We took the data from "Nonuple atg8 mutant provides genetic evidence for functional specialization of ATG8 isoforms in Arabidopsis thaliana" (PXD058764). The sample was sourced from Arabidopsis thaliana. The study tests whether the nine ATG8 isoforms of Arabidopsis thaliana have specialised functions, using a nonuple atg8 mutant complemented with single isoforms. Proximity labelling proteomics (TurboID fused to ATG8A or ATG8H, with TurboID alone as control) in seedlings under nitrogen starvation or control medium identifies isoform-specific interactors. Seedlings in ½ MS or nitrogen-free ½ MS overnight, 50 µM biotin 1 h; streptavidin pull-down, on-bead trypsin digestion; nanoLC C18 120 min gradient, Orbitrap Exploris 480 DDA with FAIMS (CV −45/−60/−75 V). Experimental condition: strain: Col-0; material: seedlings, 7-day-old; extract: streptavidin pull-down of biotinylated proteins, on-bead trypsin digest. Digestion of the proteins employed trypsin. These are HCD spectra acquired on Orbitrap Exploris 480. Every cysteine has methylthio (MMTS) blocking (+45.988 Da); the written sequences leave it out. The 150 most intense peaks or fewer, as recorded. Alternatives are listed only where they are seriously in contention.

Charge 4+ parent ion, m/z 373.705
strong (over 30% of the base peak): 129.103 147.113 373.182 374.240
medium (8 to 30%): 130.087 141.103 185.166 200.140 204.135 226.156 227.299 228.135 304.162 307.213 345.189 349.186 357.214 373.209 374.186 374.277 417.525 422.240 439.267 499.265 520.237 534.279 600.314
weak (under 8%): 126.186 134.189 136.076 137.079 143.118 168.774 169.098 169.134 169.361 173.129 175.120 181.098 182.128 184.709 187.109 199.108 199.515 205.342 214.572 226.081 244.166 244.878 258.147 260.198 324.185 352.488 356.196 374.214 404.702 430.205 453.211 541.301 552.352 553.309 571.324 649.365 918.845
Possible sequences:
1. KPVNLNEPTGAHSK (prob. 99%)
Modified residues: none; Bonds covered: 7 of 13; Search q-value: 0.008; Observed mass: 1490.791 Da
Explained peaks: 129.103 [y1-H2O]; 130.087 [y1-NH3]; 147.113 [y1]; 226.156 [b2]; 307.213 [b3-H2O]; 349.186 [y7^2]; 404.702 [y8-H2O^2]; 422.240 [b4-NH3]; 439.267 [b4]; 499.265 [y5]; 552.352 [b5]; 600.314 [y6]; 649.365 [b6-NH3]